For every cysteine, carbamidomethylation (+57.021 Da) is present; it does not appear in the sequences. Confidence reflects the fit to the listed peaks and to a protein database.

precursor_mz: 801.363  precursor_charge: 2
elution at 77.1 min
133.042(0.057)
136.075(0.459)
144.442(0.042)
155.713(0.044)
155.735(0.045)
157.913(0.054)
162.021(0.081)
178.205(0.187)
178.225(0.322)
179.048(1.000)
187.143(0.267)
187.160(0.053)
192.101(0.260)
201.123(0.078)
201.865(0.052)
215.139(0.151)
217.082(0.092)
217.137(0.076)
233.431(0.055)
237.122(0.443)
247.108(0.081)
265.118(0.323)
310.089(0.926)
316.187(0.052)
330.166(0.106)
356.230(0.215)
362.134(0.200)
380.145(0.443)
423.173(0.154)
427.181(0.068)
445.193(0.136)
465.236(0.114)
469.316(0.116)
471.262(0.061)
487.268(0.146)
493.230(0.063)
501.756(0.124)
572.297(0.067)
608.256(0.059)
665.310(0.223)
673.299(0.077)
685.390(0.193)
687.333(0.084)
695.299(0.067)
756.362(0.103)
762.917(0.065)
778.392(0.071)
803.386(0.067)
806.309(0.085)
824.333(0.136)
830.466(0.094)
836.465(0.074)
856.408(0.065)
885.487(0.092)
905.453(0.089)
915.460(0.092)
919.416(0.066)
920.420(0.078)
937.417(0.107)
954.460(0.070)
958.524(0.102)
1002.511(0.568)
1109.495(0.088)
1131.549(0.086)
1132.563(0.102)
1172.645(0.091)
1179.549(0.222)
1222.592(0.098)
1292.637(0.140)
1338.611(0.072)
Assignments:
133.042: imm C(cam)
136.075: imm Y
179.048: y1
217.082: int TD
237.122: a2
247.108: b2-H2O
265.118: b2
310.089: y2
330.166: int TDL
356.230: int LK(gg)
362.134: b3-H2O
380.145: b3
423.173: y3
445.193: int TDLD
465.236: a4
469.316: int LK(gg)I
487.268: int K(gg)IM
493.230: b4
608.256: b5
665.310: y4
778.392: y5
824.333: b7
937.417: b8
1109.495: y8
1179.549: b9
1222.592: y9
1292.637: b10
Proposed sequence: YTDLDSELK(gg)IMC
Probability: 99%
Calculated mass: 1600.7113 Da
Intensity explained: 57%
Bonds covered: 9 of 11
Protein: E3 ubiquitin-protein ligase RNF213 (RNF213, Q63HN8)
Protein positions: 1314-1325
Protein's organism: Homo sapiens
Observed mass: 1600.711 Da
Peptide ends: one end was not made by the enzyme
Order taken from the database: Y1-T2, S6-E7

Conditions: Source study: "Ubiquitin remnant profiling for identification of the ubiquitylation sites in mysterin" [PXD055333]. Species sampled: Homo sapiens. Sample details: strain: HEK293T; material: cells; genotype: mysterin wild type overexpression; extract: K-ε-GG ubiquitin remnant peptide enrichment. Proteins were proteolysed with trypsin. MS2 spectra: HCD, acquired on Orbitrap Fusion Lumos.